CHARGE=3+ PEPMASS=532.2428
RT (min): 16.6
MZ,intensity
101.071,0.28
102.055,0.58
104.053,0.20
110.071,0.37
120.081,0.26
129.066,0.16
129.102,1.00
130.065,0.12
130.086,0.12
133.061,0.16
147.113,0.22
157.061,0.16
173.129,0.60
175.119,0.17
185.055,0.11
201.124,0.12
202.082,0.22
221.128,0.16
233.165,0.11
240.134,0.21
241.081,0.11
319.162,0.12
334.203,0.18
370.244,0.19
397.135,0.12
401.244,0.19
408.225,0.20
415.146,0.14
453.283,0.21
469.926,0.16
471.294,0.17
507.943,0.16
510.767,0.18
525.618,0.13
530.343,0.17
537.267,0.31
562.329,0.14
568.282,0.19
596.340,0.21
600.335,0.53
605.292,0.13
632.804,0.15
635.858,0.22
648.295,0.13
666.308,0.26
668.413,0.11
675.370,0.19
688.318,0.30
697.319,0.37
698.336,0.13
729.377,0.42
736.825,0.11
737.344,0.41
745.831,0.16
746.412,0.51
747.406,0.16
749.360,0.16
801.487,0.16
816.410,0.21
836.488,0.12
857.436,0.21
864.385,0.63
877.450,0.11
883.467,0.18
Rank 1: SNEEDHWTSFSKK
Conf.: 99%
Modifications: none | Formula: C69H99N19O25 | Precursor mass error: +0.4 ppm | Matched intensity: 31% | From protein: Sugar O-acyltransferase, sialic acid O-acetyltransferase NeuD family (Celly_2612, F0R9T4) | Residues: 374-386 | Precursor neutral mass: 1593.707 Da
Matched peaks:
m/z 102.055: imm(E)
m/z 110.071: imm(H)
m/z 120.081: imm(F)
m/z 129.102: y1-H2O
m/z 130.086: y1-NH3
m/z 147.113: y1
m/z 185.055: b2-NH3
m/z 202.082: b2
m/z 510.767: y8^2+
m/z 568.282: y9^2+
m/z 596.340: y5
m/z 632.804: y10^2+
m/z 688.318: y11-H2O^2+
m/z 697.319: y11^2+
m/z 745.831: y12-NH3^2+
m/z 883.467: y7

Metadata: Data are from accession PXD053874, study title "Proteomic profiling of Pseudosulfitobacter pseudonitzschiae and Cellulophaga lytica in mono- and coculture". Organisms in this study: Cellulophaga lytica and Pseudosulfitobacter pseudonitzschiae. The digesting enzyme was trypsin. Spectra were acquired by HCD fragmentation; the instrument was Orbitrap Exploris 480.